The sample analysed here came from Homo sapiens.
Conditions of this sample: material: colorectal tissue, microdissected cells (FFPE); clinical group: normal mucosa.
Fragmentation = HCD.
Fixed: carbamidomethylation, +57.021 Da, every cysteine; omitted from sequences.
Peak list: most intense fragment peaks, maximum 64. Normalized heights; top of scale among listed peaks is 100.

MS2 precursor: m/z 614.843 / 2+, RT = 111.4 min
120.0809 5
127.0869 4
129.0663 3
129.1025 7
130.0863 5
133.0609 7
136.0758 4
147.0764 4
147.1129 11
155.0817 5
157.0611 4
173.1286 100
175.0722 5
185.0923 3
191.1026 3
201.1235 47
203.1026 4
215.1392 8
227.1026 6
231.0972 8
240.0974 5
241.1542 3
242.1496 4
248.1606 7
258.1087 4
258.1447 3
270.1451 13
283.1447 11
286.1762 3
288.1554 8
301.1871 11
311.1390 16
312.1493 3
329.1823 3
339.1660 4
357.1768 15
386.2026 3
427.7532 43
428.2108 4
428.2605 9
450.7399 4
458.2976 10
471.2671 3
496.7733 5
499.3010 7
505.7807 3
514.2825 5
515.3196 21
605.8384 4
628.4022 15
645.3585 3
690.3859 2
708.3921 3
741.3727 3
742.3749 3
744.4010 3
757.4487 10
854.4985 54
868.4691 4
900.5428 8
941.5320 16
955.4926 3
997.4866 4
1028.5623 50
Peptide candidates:
  SLSSPELGPLTK (99%)
Molecular formula: C54H93N13O19
Theoretical neutral mass: 1227.6711 Da
Intensity explained: 73%
Bonds covered: 9 of 11
Protein match: A-kinase anchor protein 13 (AKAP13, Q12802)
Taxon: Homo sapiens
Measured neutral mass: 1227.671 Da
Peak annotations:
y1	147.1129
y2	248.1606
y4	458.2976
y5	515.3196
y6	628.4022
y7	757.4487
y8	854.4985
y8 2+	427.7532
y9	941.5320
y9 2+	471.2671
y10	1028.5623
b2	201.1235
b3	288.1554
y1-H2O	129.1025
y1-NH3	130.0863
y10-H2O 2+	505.7807
b3-H2O	270.1451
b4-H2O	357.1768
a2	173.1286
p-H2O 2+	605.8384
internal-GP-CO	127.0869
internal-SS-CO	147.0764
internal-GP	155.0817
internal-SS-H2O	157.0611
internal-SS	175.0722
internal-SP	185.0923
internal-LT	215.1392
internal-PE	227.1026